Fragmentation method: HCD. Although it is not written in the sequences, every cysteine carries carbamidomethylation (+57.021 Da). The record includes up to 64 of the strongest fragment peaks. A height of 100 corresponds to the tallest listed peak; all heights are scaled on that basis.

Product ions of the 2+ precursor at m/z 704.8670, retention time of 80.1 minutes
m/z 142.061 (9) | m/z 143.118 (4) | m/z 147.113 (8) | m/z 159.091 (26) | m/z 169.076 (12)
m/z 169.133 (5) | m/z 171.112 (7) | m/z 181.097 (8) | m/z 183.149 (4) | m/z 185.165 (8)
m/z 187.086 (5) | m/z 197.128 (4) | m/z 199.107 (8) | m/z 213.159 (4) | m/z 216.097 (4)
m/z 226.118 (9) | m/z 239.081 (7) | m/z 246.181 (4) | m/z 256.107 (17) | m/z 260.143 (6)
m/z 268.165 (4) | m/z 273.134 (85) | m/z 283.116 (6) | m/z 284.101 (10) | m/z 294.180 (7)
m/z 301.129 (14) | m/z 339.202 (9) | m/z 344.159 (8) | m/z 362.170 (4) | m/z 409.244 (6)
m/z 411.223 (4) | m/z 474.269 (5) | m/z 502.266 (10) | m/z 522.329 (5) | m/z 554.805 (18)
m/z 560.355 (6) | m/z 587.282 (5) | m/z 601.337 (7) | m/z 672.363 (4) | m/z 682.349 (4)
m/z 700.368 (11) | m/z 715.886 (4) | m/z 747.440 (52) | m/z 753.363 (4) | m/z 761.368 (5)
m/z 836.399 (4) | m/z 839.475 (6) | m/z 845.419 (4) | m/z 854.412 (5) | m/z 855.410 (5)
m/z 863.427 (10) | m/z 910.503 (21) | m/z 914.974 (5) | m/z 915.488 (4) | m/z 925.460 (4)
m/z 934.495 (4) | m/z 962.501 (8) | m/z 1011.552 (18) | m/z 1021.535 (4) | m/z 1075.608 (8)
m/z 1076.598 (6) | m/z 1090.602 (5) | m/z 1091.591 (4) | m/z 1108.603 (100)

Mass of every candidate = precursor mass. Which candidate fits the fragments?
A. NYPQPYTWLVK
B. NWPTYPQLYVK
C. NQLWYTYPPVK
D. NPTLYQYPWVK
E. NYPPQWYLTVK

The answer is B.

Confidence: secure, 99%
Peak assignments: 147.113: y1, 159.091: immonium W, 171.112: PT-28 internal, 181.097: PT-18 internal, 199.107: PT internal, 226.118: PQ internal, 246.181: y2, 273.134: a2, 283.116: b2-18, 284.101: b2-17, 301.129: b2, 339.202: PQL internal, 344.159: PTY-18 internal, 362.170: PTY internal, 409.244: y3, 502.266: YPQL internal, 522.329: y4, 554.805: y9^2, 587.282: PTYPQ internal, 601.337: PQLYV internal, 700.368: PTYPQL internal, 747.440: y6, 910.503: y7, 1011.552: y8, 1090.602: y9-18, 1108.603: y9